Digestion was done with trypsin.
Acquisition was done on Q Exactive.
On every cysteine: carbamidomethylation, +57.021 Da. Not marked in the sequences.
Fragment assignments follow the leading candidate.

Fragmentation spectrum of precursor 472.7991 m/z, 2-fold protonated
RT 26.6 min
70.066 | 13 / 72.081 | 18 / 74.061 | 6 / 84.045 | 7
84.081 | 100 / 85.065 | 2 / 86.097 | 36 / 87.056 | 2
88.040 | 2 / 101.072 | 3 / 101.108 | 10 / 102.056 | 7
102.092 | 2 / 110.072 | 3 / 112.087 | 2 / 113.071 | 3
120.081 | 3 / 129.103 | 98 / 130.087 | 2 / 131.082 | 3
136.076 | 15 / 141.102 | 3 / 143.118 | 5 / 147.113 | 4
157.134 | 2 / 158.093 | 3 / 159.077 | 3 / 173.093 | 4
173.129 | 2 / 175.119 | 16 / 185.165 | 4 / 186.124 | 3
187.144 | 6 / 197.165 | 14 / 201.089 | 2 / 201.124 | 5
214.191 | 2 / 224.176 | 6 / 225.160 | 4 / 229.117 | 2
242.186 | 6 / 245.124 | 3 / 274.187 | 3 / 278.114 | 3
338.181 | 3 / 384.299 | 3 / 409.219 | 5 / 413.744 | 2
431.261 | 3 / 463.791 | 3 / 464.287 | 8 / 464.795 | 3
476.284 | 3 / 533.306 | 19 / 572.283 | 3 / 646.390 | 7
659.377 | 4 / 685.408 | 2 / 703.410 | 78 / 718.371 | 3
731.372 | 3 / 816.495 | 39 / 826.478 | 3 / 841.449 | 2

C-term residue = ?
R (arginine).

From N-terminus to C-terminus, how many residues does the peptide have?
Length: 9 residues.

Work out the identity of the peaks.
175.119: y1 | 476.284: y4 | 533.306: y5 | 646.390: y6 | 703.410: y7 | 816.495: y8 | 242.186: b2 | 158.093: y1-NH3 | 245.124: y2-NH3 | 224.176: b2-H2O | 225.160: b2-NH3 | 101.108: a1 | 214.191: a2 | 463.791: prec-H2O++ | 464.287: prec-NH3++ | 74.061: Imm-T | 84.081: Imm-K-NH3 | 86.097: Imm-L/I | 112.087: Imm-R-NH3

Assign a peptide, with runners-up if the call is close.
KLGLGTISR
Est. probability: 99%

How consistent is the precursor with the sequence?
The expected m/z is 472.7980, making the error +2.3 ppm.

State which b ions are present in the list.
b2.